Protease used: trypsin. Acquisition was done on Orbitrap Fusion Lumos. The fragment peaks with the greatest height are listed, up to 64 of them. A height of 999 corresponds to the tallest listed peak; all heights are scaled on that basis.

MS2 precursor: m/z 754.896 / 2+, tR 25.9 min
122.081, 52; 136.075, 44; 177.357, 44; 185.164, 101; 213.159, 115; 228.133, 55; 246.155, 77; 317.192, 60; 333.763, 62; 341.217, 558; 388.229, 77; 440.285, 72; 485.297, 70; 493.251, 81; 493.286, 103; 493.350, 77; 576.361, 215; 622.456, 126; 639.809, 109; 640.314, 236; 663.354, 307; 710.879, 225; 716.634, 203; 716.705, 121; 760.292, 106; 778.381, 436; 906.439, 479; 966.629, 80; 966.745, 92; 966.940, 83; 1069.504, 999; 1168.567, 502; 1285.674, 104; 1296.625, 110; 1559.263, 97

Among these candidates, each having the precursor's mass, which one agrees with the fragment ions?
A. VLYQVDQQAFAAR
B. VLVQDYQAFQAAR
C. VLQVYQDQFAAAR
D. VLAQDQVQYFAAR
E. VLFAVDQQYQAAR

Option C, VLQVYQDQFAAAR. b and y ions with a match: 6 for A, 7 for B, 12 for C, 4 for D and 4 for E.

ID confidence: 99%
Matched peaks:
imm(Y): 136.075
a2: 185.164
b2: 213.159
QV internal: 228.133
y2: 246.155
y3: 317.192
b3: 341.217
y4: 388.229
b4: 440.285
y11-H2O^2: 639.809
y6: 663.354
y7: 778.381
y8: 906.439
y9: 1069.504
y10: 1168.567
y11: 1296.625